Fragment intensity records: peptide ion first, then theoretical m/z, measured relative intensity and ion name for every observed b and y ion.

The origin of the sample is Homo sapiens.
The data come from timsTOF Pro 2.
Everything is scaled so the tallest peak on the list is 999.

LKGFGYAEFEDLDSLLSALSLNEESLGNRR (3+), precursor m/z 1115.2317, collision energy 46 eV
242.186 999 b2
615.369 588 y5
666.361 147 b6
702.401 676 y6
866.441 514 b8
930.003 162 y17^2
1239.627 588 y22^2
1304.148 617 y23^2
1339.667 735 y24^2
1421.705 309 b26^2
1449.709 162 y26^2
1450.216 441 b27^2
1458.766 323 y13

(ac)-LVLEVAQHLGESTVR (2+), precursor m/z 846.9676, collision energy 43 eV
274.187 195 y2
375.235 113 y3
462.267 440 y4
591.310 189 y5
648.331 999 y6
761.415 663 y7
898.474 140 y8
1026.533 745 y9
1097.570 455 y10
1196.638 406 y11
1325.681 211 y12
1438.765 214 y13

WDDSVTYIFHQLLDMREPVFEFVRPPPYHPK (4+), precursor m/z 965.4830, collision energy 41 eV
244.166 718 y2
302.114 874 b2
417.140 453 b3
496.277 328 y8^2
504.173 999 b4
603.241 609 b5
619.346 203 y10^2
704.289 702 b6
855.462 406 y14^2
867.352 172 b7
919.983 203 y15^2
1063.554 359 y17^2
1127.504 874 b9
1234.151 156 y20^2
1264.563 156 b10